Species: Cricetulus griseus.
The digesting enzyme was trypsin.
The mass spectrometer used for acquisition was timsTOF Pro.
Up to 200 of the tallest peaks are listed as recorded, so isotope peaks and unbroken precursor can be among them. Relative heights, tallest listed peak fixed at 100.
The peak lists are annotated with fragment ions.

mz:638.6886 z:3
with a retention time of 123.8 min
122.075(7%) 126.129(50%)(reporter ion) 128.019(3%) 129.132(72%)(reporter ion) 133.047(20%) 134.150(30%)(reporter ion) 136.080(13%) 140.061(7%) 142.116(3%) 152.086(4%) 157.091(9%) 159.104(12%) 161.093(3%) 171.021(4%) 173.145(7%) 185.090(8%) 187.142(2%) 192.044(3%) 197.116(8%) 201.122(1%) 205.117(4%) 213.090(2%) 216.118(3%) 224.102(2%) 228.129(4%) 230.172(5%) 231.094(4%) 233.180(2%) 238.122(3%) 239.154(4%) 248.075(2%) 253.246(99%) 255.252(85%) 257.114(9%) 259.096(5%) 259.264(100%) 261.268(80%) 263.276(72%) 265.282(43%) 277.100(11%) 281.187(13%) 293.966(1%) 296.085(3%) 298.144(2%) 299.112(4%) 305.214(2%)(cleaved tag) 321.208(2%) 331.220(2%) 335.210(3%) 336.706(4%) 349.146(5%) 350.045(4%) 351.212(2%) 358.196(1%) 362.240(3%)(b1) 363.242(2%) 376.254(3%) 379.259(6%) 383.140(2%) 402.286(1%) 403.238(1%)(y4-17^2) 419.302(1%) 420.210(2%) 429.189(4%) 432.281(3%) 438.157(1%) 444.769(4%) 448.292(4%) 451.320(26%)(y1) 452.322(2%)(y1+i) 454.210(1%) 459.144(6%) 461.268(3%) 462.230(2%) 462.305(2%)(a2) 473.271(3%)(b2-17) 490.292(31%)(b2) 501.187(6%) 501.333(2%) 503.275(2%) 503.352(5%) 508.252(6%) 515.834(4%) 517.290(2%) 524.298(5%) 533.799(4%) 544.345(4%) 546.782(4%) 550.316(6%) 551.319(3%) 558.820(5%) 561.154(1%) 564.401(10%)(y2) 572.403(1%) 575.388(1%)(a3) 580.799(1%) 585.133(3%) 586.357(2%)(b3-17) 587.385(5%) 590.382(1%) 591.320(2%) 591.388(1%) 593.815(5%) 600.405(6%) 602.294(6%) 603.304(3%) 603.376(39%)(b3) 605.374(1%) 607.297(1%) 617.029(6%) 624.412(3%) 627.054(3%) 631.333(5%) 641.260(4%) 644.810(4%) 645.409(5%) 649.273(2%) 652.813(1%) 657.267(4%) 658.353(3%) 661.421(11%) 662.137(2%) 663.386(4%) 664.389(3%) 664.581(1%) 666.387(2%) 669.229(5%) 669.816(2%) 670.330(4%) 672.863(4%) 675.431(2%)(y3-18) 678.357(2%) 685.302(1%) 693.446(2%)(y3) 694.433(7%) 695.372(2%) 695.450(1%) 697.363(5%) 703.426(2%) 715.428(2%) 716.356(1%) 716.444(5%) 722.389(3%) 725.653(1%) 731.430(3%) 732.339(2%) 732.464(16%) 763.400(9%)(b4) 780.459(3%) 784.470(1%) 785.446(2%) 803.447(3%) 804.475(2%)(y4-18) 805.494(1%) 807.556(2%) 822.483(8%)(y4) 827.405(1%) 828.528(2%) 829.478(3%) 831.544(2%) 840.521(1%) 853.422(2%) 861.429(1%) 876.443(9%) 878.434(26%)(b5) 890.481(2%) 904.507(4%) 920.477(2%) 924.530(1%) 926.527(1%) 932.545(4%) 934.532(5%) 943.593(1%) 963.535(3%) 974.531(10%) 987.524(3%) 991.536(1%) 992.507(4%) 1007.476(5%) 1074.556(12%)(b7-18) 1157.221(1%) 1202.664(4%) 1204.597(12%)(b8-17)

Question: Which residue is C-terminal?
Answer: Lysine (K).

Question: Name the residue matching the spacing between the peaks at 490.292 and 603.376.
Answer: Measured gap 113.084 versus residue mass 113.084: a match to leucine or isoleucine (L/I).

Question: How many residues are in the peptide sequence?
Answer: A total of 11 residues.

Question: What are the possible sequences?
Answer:
1) (tmtpro)-GQLC(cam)DLTEELK(tmtpro) 0.99

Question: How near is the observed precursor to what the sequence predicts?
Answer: The error is +0.8 ppm relative to the theoretical m/z of 638.6881.

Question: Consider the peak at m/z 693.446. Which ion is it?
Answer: At m/z 693.446 the ion is y3, which denotes the last 3 residues (ELK), charge 1+.

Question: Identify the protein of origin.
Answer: Kinesin-like protein KIFC1 (Q60443), residues 91 to 101 (not unique: other genes encoding it, 4).

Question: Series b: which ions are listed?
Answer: b1, b2, b3, b4 and b5.